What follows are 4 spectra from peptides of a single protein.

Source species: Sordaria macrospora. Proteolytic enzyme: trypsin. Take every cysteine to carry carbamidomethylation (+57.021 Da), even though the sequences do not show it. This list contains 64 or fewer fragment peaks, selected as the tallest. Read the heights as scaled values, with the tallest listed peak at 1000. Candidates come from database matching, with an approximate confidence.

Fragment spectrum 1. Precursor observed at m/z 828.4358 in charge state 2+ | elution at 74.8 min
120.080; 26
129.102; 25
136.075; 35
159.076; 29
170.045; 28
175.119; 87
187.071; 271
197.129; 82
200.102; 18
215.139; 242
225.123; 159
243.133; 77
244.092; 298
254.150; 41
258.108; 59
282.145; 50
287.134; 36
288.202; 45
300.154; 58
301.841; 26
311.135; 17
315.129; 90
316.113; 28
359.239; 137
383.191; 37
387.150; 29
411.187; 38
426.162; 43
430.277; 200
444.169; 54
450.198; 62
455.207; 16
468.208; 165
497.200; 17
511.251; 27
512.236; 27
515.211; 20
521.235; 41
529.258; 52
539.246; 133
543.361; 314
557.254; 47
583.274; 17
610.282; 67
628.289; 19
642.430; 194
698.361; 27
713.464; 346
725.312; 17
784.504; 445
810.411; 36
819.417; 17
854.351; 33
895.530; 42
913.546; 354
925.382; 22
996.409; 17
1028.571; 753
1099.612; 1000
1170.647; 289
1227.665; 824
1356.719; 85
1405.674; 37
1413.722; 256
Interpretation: ELGEGAADEAAVLAALR
Estimated probability: 0.99
Peak identities: 175.119 [y_1 +R] | 288.202 [y_2 +L] | 359.239 [y_3 +A] | 430.277 [y_4 +A] | 543.361 [y_5 +L] | 642.430 [y_6 +V] | 713.464 [y_7 +A] | 784.504 [y_8 +A] | 913.546 [y_9 +E] | 1028.571 [y_10 +D] | 1099.612 [y_11 +A] | 1170.647 [y_12 +A] | 1227.665 [y_13 +G] | 1356.719 [y_14 +E] | 1413.722 [y_15 +G] | 243.133 [b_2 +EL] | 300.154 [b_3 +G] | 557.254 [b_6 +EGA] | 628.289 [b_7 +A] | 895.530 [y_9-H2O] | 698.361 [y_15-H2O²⁺] | 225.123 [b_2-H2O] | 282.145 [b_3-H2O] | 411.187 [b_4-H2O] | 468.208 [b_5-H2O] | 539.246 [b_6-H2O] | 610.282 [b_7-H2O] | 725.312 [b_8-H2O] | 854.351 [b_9-H2O] | 925.382 [b_10-H2O] | 215.139 [a_2] | 529.258 [a_6] | 159.076 [internal GE-CO] | 187.071 [internal GE] | 200.102 [internal GAA] | 244.092 [internal GEG] | 258.108 [internal EGA] | 315.129 [internal GEGA] | 316.113 [internal ADE] | 387.150 [internal AADE]

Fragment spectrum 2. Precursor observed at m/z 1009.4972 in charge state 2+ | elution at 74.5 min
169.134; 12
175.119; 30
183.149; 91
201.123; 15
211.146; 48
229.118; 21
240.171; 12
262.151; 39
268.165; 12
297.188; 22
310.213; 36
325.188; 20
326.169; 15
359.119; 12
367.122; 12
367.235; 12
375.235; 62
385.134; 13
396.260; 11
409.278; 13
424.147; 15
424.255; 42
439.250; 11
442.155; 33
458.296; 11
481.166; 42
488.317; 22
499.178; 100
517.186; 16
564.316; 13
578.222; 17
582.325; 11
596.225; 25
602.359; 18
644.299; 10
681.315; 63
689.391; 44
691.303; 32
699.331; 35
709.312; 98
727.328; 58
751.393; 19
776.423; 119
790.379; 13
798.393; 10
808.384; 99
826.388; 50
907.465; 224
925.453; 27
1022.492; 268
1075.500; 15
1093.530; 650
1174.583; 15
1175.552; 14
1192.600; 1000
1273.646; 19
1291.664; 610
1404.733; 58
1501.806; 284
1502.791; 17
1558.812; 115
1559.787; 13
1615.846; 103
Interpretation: EDGTGGPIVVADMSSNILSR
Estimated probability: 0.99
Peak identities: 175.119 [y_1 +R] | 262.151 [y_2 +S] | 375.235 [y_3 +L] | 488.317 [y_4 +I] | 602.359 [y_5 +N] | 689.391 [y_6 +S] | 776.423 [y_7 +S] | 907.465 [y_8 +M] | 1022.492 [y_9 +D] | 1093.530 [y_10 +A] | 1192.600 [y_11 +V] | 1291.664 [y_12 +V] | 1404.733 [y_13 +I] | 1501.806 [y_14 +P] | 751.393 [y_14²⁺] | 1558.812 [y_15 +G] | 1615.846 [y_16 +G] | 517.186 [b_6] | 727.328 [b_8 +PI] | 826.388 [b_9 +V] | 925.453 [b_10 +V] | 1075.500 [y_10-H2O] | 1174.583 [y_11-H2O] | 1175.552 [y_11-NH3] | 1273.646 [y_12-H2O] | 385.134 [b_4-H2O] | 442.155 [b_5-H2O] | 499.178 [b_6-H2O] | 596.225 [b_7-H2O] | 709.312 [b_8-H2O] | 808.384 [b_9-H2O] | 699.331 [a_8] | 798.393 [a_9] | 183.149 [internal PI-CO] | 201.123 [internal LS] | 211.146 [internal PI] | 268.165 [internal GPI] | 310.213 [internal PIV] | 325.188 [internal GGPI] | 367.235 [internal GPIV] | 409.278 [internal PIVV]

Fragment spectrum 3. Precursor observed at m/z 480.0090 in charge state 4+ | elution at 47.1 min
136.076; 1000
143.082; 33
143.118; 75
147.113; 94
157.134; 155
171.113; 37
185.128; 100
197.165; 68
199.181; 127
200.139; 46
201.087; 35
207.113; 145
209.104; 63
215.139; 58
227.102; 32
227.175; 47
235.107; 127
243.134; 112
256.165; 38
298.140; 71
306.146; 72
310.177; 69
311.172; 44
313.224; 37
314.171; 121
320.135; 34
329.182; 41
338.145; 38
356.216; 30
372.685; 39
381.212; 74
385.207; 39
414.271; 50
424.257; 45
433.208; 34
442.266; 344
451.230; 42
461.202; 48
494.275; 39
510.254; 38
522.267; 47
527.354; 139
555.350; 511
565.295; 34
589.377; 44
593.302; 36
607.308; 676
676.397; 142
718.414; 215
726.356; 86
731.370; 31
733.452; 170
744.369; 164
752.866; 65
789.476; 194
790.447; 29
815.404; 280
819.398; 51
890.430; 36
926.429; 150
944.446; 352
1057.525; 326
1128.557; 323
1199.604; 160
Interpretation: KAELIYAALEAHPEAYK
Estimated probability: 0.99
Peak identities: 147.113 [y_1 +K] | 310.177 [y_2 +Y] | 381.212 [y_3 +A] | 510.254 [y_4 +E] | 607.308 [y_5 +P] | 744.369 [y_6 +H] | 372.685 [y_6²⁺] | 815.404 [y_7 +A] | 944.446 [y_8 +E] | 1057.525 [y_9 +L] | 1128.557 [y_10 +A] | 1199.604 [y_11 +A] | 200.139 [b_2 +KA] | 329.182 [b_3 +E] | 442.266 [b_4 +L] | 555.350 [b_5 +I] | 718.414 [b_6 +Y] | 726.356 [y_6-H2O] | 926.429 [y_8-H2O] | 311.172 [b_3-H2O] | 424.257 [b_4-H2O] | 414.271 [a_4] | 527.354 [a_5] | 143.082 [internal AA] | 157.134 [internal AL-CO] | 185.128 [internal AL] | 199.181 [internal LI-CO] | 201.087 [internal AE] | 207.113 [internal YA-CO] | 209.104 [internal AH] | 215.139 [internal EL-CO] | 227.102 [internal PE] | 227.175 [internal LI] | 235.107 [internal YA] | 243.134 [internal EL] | 256.165 [internal AAL] | 298.140 [internal PEA] | 306.146 [internal YAA] | 314.171 [internal AEL] | 320.135 [internal EAH-H2O] | 338.145 [internal EAH] | 356.216 [internal ELI] | 385.207 [internal AALE] | 451.230 [internal LEAH] | 461.202 [internal PEAY] | 136.076 [Y immonium]

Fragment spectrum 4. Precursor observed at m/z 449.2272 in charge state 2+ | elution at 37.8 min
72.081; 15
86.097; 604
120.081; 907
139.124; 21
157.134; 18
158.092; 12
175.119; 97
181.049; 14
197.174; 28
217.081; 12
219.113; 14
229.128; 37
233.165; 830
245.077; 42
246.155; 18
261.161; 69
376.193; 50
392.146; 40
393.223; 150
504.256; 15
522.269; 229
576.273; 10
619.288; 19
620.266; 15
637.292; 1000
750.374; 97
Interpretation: FIDEFAR
Estimated probability: 0.99
Peak identities: 175.119 [y_1 +R] | 246.155 [y_2 +A] | 393.223 [y_3 +F] | 522.269 [y_4 +E] | 637.292 [y_5 +D] | 750.374 [y_6 +I] | 261.161 [b_2 +FI] | 376.193 [b_3 +D] | 158.092 [y_1-NH3] | 229.128 [y_2-NH3] | 504.256 [y_4-H2O] | 619.288 [y_5-H2O] | 620.266 [y_5-NH3] | 233.165 [a_2] | 217.081 [internal DE-CO] | 219.113 [internal FA] | 245.077 [internal DE] | 392.146 [internal DEF] | 86.097 [L/I immonium] | 120.081 [F immonium]

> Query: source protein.
phosphoserine transaminase (SMACR_04494, A0A8S9A163).

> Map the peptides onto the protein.
ELGEGAADEAAVLAALR (106-122), EDGTGGPIVVADMSSNILSR (214-233), KAELIYAALEAHPEAYK (338-354), FIDEFAR (424-430).

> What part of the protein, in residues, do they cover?
They cover 61 of 431 residues (14%).